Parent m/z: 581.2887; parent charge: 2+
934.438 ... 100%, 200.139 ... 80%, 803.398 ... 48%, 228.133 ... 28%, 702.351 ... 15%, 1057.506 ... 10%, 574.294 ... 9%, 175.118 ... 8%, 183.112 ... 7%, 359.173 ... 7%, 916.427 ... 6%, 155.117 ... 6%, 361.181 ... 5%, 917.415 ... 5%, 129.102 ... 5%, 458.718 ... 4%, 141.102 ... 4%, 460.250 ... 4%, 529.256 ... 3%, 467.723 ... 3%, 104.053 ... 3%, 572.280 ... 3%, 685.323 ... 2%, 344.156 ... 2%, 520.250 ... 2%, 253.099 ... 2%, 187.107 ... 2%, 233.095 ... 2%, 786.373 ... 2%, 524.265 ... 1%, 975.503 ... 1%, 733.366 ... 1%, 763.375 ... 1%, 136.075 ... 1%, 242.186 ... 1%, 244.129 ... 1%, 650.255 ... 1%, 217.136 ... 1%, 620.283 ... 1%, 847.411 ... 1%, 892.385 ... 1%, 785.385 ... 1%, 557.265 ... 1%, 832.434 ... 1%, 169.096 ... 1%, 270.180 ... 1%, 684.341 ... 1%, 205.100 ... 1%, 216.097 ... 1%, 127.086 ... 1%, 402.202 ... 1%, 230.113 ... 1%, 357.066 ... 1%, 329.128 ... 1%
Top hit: NIMTQNVE[Carbamidomethyl]R
Confidence in the match: fairly confident
Runners-up: none
Molecular formula: C46H80N16O17S
Precursor error: +1.8 ppm
Explained intensity: 84%
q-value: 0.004
Assignments: 104.053 (M immonium) | 175.118 (y1) | 200.139 (a2) | 205.100 (MT-CO internal) | 228.133 (b2) | 230.113 (TQ internal) | 233.095 (MT internal) | 344.156 (y2-NH3) | 359.173 (b3) | 361.181 (y2) | 402.202 (y6^2+) | 458.718 (y7-H2O^2+) | 460.250 (y3) | 467.723 (y7^2+) | 524.265 (y8^2+) | 557.265 (y4-NH3) | 572.280 (precursor-H2O^2+) | 574.294 (y4) | 684.341 (y5-H2O) | 685.323 (y5-NH3) | 702.351 (y5) | 785.385 (y6-H2O) | 786.373 (y6-NH3) | 803.398 (y6) | 916.427 (y7-H2O) | 917.415 (y7-NH3) | 934.438 (y7)

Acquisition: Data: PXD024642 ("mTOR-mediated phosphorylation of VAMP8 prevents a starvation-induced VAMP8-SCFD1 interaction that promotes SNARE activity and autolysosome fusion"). In terms of species, the sample is from Homo sapiens. The study asks how mTORC1 regulates autophagosome-lysosome fusion through phosphorylation of the SNARE protein VAMP8. Tandem affinity purification of tagged VAMP8 from a stable human cell line followed by LC-MS/MS was used to identify VAMP8 interactors, leading to SCFD1. Only one run is deposited. Proteolysis: trypsin. Note that the data were acquired on LTQ Orbitrap with HCD fragmentation.